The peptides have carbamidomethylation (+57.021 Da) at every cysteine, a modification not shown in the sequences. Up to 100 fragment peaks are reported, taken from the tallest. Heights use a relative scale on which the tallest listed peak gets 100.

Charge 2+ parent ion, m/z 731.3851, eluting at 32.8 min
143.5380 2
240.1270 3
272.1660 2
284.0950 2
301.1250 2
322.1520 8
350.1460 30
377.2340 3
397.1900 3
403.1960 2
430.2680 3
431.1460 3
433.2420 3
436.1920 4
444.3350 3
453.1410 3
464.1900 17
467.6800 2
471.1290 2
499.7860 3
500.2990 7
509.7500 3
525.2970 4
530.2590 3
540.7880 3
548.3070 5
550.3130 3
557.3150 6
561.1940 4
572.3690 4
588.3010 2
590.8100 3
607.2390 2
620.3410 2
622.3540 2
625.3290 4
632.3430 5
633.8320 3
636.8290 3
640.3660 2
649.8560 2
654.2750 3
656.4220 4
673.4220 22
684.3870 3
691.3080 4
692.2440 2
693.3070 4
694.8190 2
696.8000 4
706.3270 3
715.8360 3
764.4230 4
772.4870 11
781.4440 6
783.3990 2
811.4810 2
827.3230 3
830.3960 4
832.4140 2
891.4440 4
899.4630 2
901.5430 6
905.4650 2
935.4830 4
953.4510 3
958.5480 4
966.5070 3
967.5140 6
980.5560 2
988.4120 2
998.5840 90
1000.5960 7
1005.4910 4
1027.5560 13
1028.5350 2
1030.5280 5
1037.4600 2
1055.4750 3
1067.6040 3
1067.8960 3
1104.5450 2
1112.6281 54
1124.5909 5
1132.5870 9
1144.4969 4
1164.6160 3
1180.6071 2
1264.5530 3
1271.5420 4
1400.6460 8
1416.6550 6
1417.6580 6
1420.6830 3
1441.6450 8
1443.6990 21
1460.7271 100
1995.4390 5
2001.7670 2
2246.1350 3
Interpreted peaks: 572.3690 [y5]; 673.4220 [y6 +T]; 772.4870 [y7 +V]; 998.5840 [y9 +PE]; 1112.6281 [y10 +N]; 649.8560 [y11^2 +W]; 350.1460 [b2 +YW]; 464.1900 [b3 +N]; 548.3070 [y10-NH3^2]; 322.1520 [a2]; 436.1920 [a3]
Match: YWNPEVTQLIAK (99%)
Elemental formula: C69H104N16O19
Share of listed intensity explained: 37%
Cleavages seen: 6 of 11
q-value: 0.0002
Protein: Phosphoglucomutase (PDIGIT_LOCUS13590, A0A9W4XQD5)
Protein's organism: Periconia digitata
Observed mass: 1460.756 Da
Order taken from the database: P4-E5, Q8-K12

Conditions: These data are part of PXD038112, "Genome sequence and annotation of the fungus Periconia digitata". The sample was taken from Periconia digitata. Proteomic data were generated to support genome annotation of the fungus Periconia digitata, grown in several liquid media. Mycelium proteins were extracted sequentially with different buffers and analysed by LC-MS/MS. Recorded for this sample: strain: Y3 (CNCM I-4278); material: mycelium. Digestion enzyme: trypsin. Data acquired on timsTOF Pro.